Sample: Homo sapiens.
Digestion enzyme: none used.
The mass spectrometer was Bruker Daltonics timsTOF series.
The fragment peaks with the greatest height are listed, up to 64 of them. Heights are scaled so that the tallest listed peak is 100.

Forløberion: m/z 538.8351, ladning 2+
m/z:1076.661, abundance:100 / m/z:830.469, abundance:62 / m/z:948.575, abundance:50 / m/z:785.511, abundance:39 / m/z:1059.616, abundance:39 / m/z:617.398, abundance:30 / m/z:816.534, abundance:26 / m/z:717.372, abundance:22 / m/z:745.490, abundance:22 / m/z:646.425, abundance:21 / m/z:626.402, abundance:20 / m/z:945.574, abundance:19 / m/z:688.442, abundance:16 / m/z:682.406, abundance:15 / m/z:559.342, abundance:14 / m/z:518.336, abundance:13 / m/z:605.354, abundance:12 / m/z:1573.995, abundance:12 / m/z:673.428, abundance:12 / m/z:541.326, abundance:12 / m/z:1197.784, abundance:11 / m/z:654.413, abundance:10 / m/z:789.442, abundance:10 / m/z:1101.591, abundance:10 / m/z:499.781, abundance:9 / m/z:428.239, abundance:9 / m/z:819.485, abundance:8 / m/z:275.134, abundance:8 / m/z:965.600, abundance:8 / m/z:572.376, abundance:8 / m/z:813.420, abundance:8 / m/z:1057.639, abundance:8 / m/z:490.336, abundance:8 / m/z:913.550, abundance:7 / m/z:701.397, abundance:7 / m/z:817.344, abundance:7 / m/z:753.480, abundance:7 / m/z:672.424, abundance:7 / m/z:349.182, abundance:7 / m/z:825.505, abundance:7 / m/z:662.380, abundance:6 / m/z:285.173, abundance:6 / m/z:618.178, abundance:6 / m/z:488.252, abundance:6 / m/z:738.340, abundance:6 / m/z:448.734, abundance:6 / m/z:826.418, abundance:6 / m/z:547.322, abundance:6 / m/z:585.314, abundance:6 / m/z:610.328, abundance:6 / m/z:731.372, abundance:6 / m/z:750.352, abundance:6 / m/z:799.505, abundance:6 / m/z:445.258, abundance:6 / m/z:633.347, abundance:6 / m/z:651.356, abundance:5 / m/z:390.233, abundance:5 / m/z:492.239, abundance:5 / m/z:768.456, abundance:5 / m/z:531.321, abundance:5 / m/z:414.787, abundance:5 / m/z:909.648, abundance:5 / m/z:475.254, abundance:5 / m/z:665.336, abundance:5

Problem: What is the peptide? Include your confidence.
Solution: {"KYLLKVAEL": 0.99}

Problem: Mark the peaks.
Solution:
- 1076.66: parent
- 948.58: y8
- 785.51: y7
- 816.53: b7
- 745.49: b6
- 646.43: b5
- 945.57: b8
- 559.34: y5
- 518.34: b4
- 541.33: y5-H2O
- 654.41: y6-H2O
- 275.13: b2-NH3
- 490.34: a4
- 672.42: y6
- 799.51: b7-NH3
- 390.23: int. YLL

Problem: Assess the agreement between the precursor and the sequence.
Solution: That is an error of -7.9 ppm, since the calculated m/z is 538.8393.

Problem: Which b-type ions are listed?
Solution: b4, b5, b6, b7 and b8.

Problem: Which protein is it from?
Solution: Sorting nexin-5 (SNX5, Q9Y5X3), residues 264 to 272.